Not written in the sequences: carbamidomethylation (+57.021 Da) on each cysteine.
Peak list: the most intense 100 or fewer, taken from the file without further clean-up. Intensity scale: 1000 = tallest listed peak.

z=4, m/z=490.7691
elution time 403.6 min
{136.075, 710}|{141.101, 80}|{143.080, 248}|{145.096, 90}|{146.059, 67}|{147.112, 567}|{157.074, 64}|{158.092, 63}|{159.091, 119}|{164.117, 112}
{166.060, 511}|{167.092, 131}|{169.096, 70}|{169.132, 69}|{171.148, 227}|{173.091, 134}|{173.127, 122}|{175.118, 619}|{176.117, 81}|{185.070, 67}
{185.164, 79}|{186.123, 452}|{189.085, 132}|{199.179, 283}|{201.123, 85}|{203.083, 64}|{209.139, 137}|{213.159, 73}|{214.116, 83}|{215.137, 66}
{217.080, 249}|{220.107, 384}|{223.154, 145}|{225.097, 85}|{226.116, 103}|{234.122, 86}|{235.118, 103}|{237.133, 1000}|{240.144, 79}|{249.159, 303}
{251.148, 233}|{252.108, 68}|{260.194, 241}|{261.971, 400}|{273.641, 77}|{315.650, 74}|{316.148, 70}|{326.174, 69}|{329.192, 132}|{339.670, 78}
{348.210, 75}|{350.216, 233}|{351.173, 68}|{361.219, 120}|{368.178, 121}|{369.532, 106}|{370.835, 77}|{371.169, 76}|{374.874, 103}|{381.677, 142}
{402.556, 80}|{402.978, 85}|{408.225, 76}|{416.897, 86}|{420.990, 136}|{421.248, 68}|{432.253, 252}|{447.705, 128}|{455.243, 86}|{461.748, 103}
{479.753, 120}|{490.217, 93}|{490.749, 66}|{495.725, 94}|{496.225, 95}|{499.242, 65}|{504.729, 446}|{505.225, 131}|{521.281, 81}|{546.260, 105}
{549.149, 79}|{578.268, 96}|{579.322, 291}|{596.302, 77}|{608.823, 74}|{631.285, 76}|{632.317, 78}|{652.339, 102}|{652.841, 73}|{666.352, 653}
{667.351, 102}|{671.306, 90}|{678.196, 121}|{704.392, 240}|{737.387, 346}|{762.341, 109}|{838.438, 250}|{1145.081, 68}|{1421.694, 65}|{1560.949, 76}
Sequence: VHIIGHSLGAHTASFASVR, 99%
PTMs: none | Elemental formula: C87H138N28O24 | Calculated mass: 1959.0439 Da | Precursor mass error: +1.7 ppm | Intensity explained: 28% | Source protein: Lipase domain-containing protein (TRIADDRAFT_64061, B3S1S5) | Location: 164-182 | Neutral mass: 1959.047 Da | Residues the ladder does not order: V1-H2, I4-H6, L8-H11, S17-V18
Explained peaks:
- y1-NH3, 158.09
- y1, 175.12
- a2, 209.14
- b2, 237.13
- b6²⁺, 329.19
- b3, 350.22
- y3, 361.22
- b11³⁺, 374.87
- y4, 432.25
- y5, 579.32
- y12²⁺, 608.82
- y13²⁺, 652.34
- y13²⁺+i, 652.84
- y6, 666.35
- y6+i, 667.35
- y7, 737.39
- y8, 838.44

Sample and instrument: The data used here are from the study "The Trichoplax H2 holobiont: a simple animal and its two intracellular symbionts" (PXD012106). The sample is from Trichoplax sp. H2. Experimental condition: material: whole animals. The protease here was trypsin. The peptide ions were fragmented by HCD; the mass spectrometer was Q Exactive.